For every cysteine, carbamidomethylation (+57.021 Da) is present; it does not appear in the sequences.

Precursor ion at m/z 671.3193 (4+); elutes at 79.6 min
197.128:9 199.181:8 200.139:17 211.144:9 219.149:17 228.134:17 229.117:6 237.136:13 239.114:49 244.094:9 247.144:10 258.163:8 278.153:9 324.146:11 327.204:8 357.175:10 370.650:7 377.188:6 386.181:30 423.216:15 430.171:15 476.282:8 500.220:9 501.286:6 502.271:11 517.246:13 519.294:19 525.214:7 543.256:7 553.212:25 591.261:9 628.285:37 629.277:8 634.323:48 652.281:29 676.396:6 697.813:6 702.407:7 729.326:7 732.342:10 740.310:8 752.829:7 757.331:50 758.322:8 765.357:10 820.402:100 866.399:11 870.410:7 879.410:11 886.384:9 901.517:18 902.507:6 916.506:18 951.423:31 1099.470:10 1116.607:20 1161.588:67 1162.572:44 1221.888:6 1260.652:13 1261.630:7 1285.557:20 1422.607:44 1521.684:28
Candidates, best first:
#1 THFNQEINDWHVPLMWDQLMK: 99%
PTMs: none
Theoretical neutral mass: 2681.2519 Da
Precursor mass error: -1.4 ppm
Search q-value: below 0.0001
Taxon: Sordaria macrospora
Order taken from the database: T1-H2, N8-D9, P13-M15, Q18-L19, M20-K21
Fragment ions:
- 820.40: y6
- 1161.59: y9
- 757.33: b6
- 239.11: b2
- 634.32: y5
- 1422.61: b11
- 628.29: b5
- 386.18: b3
- 1521.68: b12
- 553.21: int. NDWH
- 1285.56: b10
- 519.29: y4
- 228.13: int. IN
- 200.14: int. IN-CO
- 423.22: int. WHV
- 430.17: int. WDQ
- 237.14: int. HV
- 1260.65: y10
- 324.15: int. WH
- 502.27: y4-NH3
- 1099.47: b9
- 357.18: int. EIN
- 244.09: int. DQ
- 197.13: int. VP
- 500.22: b4
- 278.15: y2
- 211.14: int. PL
- 740.31: b6-NH3
- 370.65: b6-NH3^2
- 870.41: b7
- 752.83: b12-NH3^2
- 729.33: a6
- 543.26: int. WDQL
- 501.29: y4-H2O

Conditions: This one is from Sordaria macrospora. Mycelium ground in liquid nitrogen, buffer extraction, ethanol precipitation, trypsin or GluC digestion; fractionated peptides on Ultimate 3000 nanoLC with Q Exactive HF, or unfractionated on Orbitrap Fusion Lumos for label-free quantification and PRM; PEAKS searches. Recorded for this sample: strain: R19027 (wild type); genotype: wild type; genome: PRJNA391581; material: mycelium; time: 7 days; medium: BMM liquid medium; method: trypsin digestion, pH 8. Peptides were generated by digestion with trypsin.